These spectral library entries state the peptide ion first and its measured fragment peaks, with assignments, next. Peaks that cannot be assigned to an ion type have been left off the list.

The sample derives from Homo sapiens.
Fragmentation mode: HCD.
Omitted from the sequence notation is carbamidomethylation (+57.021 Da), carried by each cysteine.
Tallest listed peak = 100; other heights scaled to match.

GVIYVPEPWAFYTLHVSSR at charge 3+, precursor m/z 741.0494
[
157.097	8.2 <b2>
159.092	10.2 <immonium W>
175.120	7.8 <y1>
199.108	16.1 <int(PE-28)>
216.113	5.2 <y4-17(2+)>
227.103	20.4 <int(PE)>
249.159	22.7 <int(IY-28)>
256.144	7.7 <int(PW-28)>
270.181	40.5 <b3>
277.155	21.0 <int(IY)>
284.139	28.9 <int(PW)>
349.183	16.3 <y3>
355.176	25.1 <int(PWA)>
405.247	5.2 <a4>
433.245	23.8 <b4>
504.319	7.8 <a5>
532.312	7.2 <b5>
581.273	7.0 <int(PEPWA)>
585.313	9.3 <y5>
698.391	9.9 <y6>
732.374	100.0 <y12(2+)>
799.436	31.3 <y7>
845.416	33.4 <y14(2+)>
962.517	42.8 <y8>
1109.580	48.4 <y9>
1180.606	52.0 <y10>
1463.720	29.9 <y12>
]
Estimated confidence: high, 99%

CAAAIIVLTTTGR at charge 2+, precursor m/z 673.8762
[
157.134	1.2 <int(AI-28)>
175.118	4.4 <y1>
185.129	1.7 <int(AI)>
185.165	3.8 <int(IV-28)>
199.180	4.0 <int(II-28)>
213.160	1.9 <int(IV)>
227.175	5.0 <int(II)>
232.140	4.8 <y2>
333.187	8.1 <y3>
434.237	15.7 <y4>
535.283	37.9 <y5>
630.352	1.3 <y6-18>
648.367	50.2 <y6>
729.418	1.3 <y7-18>
747.435	87.7 <y7>
842.505	1.7 <y8-18>
860.519	100.0 <y8>
973.603	17.9 <y9>
]
Estimated confidence: high, 99%

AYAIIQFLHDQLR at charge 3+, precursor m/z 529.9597
[
120.081	20.3 <immonium F>
136.076	92.3 <immonium Y>
157.134	19.2 <int(AI-28)>
175.119	7.7 <y1>
185.128	14.9 <int(AI)>
207.113	100.0 <a2>
235.107	51.8 <b2>
242.150	22.6 <int(IQ)>
306.144	20.4 <b3>
334.678	7.3 <y5(2+)>
389.219	6.6 <int(IQF)>
416.260	20.5 <y3>
519.782	6.3 <y8-18(2+)>
520.272	25.8 <y8-17(2+)>
585.320	30.5 <y9(2+)>
641.864	19.9 <y10(2+)>
668.349	41.5 <y5>
677.377	27.0 <y11(2+)>
781.427	26.1 <y6>
928.500	54.0 <y7>
1056.555	31.5 <y8>
1057.572	18.2 <b9>
1169.647	13.2 <y9>
]
Estimated confidence: high, 99%

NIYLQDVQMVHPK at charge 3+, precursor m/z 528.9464
[
110.072	8.7 <immonium H>
129.102	13.1 <y1-18>
136.076	38.4 <immonium Y>
147.113	6.4 <y1>
200.139	100.0 <a2>
226.155	6.5 <y2-18>
228.134	23.2 <b2>
235.120	6.0 <int(HP)>
237.135	3.4 <int(VH)>
242.150	7.3 <int(LQ)>
244.093	10.9 <int(QD)>
244.166	41.1 <y2>
249.160	36.2 <int(IY-28)>
277.155	12.5 <int(IY)>
343.161	6.8 <int(QDV)>
361.688	3.5 <y6-17(2+)>
363.213	6.8 <y3-18>
368.175	10.4 <int(MVH)>
381.224	21.8 <y3>
391.197	14.6 <b3>
405.214	4.1 <int(YLQ)>
480.292	10.6 <y4>
496.232	5.6 <int(QMVH)>
504.285	4.7 <b4>
520.239	11.4 <int(YLQD)>
532.272	13.2 <y9-18(2+)>
532.768	16.9 <y9-17(2+)>
541.276	9.6 <y9(2+)>
597.820	8.1 <y10(2+)>
611.334	27.7 <y5>
679.351	7.0 <y11(2+)>
722.367	17.8 <y6-17>
739.392	31.6 <y6>
747.363	5.5 <b6>
936.461	3.3 <y8-17>
953.487	29.7 <y8>
1064.522	9.3 <y9-17>
1081.546	14.4 <y9>
1204.613	3.3 <b10>
]
Estimated confidence: high, 99%

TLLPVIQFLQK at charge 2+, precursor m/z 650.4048
[
101.071	4.4 <immonium Q>
120.081	1.4 <immonium F>
129.102	7.2 <y1-18>
130.086	2.0 <y1-17>
147.113	4.2 <y1>
183.149	1.4 <int(LP-28)>
187.144	67.0 <a2>
197.129	16.6 <b2-18>
211.144	1.5 <int(LP)>
215.139	100.0 <b2>
242.150	1.7 <int(IQ)>
258.147	1.7 <y2-17>
275.171	3.6 <y2>
276.137	1.2 <int(QF)>
310.212	6.5 <b3-18>
328.222	8.7 <b3>
388.255	3.7 <y3>
389.218	4.5 <int(IQF)>
438.270	9.1 <y7(2+)>
486.798	33.1 <y8(2+)>
535.324	9.8 <y4>
543.340	3.7 <y9(2+)>
585.338	11.9 <int(PVIQF)>
646.356	1.6 <y5-17>
663.383	8.4 <y5>
698.420	7.0 <int(PVIQFL)>
776.466	26.2 <y6>
875.533	11.5 <y7>
955.561	2.0 <y8-17>
972.588	61.8 <y8>
1085.663	7.1 <y9>
]
Estimated confidence: high, 99%